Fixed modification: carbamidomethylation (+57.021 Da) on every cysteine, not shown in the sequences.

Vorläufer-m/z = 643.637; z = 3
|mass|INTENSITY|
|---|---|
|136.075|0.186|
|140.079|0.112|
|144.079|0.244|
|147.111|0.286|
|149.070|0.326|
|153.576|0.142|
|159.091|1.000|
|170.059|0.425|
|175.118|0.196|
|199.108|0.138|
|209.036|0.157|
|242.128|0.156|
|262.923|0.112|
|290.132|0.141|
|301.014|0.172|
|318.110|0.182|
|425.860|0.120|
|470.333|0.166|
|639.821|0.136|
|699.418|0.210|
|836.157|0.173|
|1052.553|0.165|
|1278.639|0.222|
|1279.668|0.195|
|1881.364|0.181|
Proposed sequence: WMDAFPESEHGPVWLK
Conf.: 90%
PTMs: none | Formula: C91H125N21O24S | Calculated monoisotopic mass: 1927.8927 Da | Cleavages seen: 4 of 15 | Protein: Probable inorganic carbon transporter subunit DabA (dabA, A0A0K2GK39)
Peak labels: {"y1": 147.111, "Imm-W": 159.091, "a2": 290.132, "int MDA": 318.110, "y11^2+": 639.821, "y6": 699.418, "y9": 1052.553, "y11": 1278.639}

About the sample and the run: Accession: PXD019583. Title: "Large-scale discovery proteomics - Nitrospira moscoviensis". Organism(s): Nitrospira moscoviensis. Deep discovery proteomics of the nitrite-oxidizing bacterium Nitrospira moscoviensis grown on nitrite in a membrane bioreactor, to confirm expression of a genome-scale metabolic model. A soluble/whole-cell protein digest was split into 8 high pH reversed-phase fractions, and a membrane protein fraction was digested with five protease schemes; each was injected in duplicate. Recorded for this sample: run type: fraction series; strain: M-1; genome: NZ_CP011801.1; material: cells; medium: NOB mineral salts medium with nitrite; setting: membrane bioreactor, steady state; extract: soluble protein fraction, high pH reversed-phase fractionated; fraction: high pH fraction 7. Protein cleavage by trypsin. MS used: Q Exactive.